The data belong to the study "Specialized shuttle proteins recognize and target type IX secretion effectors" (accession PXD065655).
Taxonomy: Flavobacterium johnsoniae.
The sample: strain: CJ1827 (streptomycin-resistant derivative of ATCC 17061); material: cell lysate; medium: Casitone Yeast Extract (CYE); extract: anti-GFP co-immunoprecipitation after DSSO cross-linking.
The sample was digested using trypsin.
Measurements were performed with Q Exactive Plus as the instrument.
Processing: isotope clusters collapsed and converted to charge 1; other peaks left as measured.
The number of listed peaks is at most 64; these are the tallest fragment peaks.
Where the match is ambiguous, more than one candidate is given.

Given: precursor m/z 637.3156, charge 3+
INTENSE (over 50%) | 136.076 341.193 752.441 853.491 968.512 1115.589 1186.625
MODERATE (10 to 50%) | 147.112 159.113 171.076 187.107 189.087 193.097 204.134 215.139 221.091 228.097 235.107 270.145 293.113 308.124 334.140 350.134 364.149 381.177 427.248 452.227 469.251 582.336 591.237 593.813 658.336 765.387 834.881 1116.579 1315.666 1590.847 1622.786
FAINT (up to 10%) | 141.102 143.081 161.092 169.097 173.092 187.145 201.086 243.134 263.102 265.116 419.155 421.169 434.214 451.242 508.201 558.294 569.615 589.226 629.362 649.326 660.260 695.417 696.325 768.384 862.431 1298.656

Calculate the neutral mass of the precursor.
That works out to 1908.925 Da: (m/z − 1.00728) × 3.

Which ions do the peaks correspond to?
147.112 y1, 204.134 y2, 341.193 y3, 469.251 y4, 582.336 y5, 695.417 y6, 752.441 y7, 853.491 y8, 427.248 y8++, 968.512 y9, 1115.589 y10, 558.294 y10++, 1186.625 y11, 593.813 y11++, 1315.666 y12, 658.336 y12++, 768.384 y14++, 1622.786 y15, 862.431 y16++, 187.107 b2, 451.242 y4-H2O, 452.227 y4-NH3, 1298.656 y12-NH3, 649.326 y12-H2O++, 169.097 b2-H2O, 270.145 b3-H2O, 159.113 a2, 161.092 ST-CO internal, 171.076 ST-H2O internal, 173.092 EA-CO internal, 189.087 ST internal, 193.097 GY-CO internal, 201.086 EA internal, 221.091 GY internal, 235.107 FD-CO internal, 263.102 FD internal, 265.116 YE-CO internal, 293.113 YE internal, 308.124 SGY internal, 334.140 AFD internal, 350.134 GYE internal, 364.149 YEA internal, 421.169 GYEA internal, 136.076 imm(Y)

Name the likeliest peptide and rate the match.
VSTSGYEAFDTGLLQHGK
P(correct): 99%
Not ruled out: none

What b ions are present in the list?
b2.

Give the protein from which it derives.
3-hydroxyacyl-CoA dehydrogenase (BKM63_23045, A0A1J7BM10), residues 656 to 673; number of other genes with the same peptide: 1.